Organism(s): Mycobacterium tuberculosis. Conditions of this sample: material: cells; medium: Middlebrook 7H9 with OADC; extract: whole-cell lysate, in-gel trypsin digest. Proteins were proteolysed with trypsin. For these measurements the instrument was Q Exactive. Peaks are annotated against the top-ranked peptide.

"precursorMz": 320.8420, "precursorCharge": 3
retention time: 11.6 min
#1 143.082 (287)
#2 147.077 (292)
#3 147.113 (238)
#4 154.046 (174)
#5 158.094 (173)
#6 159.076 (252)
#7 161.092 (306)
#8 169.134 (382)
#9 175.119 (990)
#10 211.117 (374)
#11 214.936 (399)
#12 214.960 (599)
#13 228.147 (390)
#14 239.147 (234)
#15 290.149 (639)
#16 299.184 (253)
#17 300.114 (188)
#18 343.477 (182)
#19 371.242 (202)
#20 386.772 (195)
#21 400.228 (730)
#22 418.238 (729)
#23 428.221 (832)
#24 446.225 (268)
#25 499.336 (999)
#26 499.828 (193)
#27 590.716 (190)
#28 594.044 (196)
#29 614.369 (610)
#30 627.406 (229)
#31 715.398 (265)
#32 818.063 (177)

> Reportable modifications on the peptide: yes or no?
None.

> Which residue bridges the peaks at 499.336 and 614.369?
Gap 115.033: aspartate (D), residue mass 115.027.

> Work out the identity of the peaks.
y1 at 147.113, y4 at 499.336, y5 at 614.369, y6 at 715.398, b2 at 159.076

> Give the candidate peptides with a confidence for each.
ASSTDVRPK
Reliability: very strong

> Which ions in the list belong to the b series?
b2.

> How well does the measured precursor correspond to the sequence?
The deviation from the calculated m/z of 320.8418 is +0.6 ppm.

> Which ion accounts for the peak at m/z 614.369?
The ion y5 accounts for m/z 614.369: the last 5 residues (DVRPK), charge 1+.